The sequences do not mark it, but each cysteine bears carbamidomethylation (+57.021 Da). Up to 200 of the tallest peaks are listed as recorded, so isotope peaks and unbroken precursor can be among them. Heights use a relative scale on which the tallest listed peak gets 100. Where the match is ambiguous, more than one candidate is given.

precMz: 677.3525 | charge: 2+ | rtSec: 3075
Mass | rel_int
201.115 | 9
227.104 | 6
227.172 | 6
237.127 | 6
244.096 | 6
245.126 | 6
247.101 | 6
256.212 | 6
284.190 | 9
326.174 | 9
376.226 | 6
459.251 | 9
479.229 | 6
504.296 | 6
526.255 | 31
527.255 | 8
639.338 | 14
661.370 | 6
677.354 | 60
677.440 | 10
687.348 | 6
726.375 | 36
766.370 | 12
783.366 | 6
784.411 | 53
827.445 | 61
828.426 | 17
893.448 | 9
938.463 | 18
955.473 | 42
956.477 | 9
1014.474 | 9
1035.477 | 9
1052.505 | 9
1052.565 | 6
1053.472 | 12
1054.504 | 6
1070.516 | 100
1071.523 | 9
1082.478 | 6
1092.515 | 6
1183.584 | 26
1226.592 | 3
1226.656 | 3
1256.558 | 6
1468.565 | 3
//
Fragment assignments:
| m/z | ion |
|---|---|
| 526.255 | y4 |
| 639.338 | y5 +L |
| 726.375 | y6 +S |
| 955.473 | y8 +QT |
| 1183.584 | y10 +ID |
| 284.190 | b3 +GLI |
| 828.426 | b8 |
| 1053.472 | y9-NH3 |
| 227.172 | int. LI |
| 527.255 | y4 13C |
| 956.477 | y8 13C |
Sequences that fit:
  GLIDQTSLSTYR (prob. 99%)
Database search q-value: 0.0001 | Precursor neutral mass: 1352.690 Da | Order taken from the database: G1-L2, Q5-T6, S9-R12

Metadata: Material from Oncorhynchus mykiss was analysed. Experimental condition: material: posterior intestinal mucosa; treatment: Yersinia ruckeri biotype 1 (CSF007-82) bath exposure; time: 3 days post exposure; extract: FASP tryptic digest. The digestion used trypsin. Instrument = TripleTOF 5600.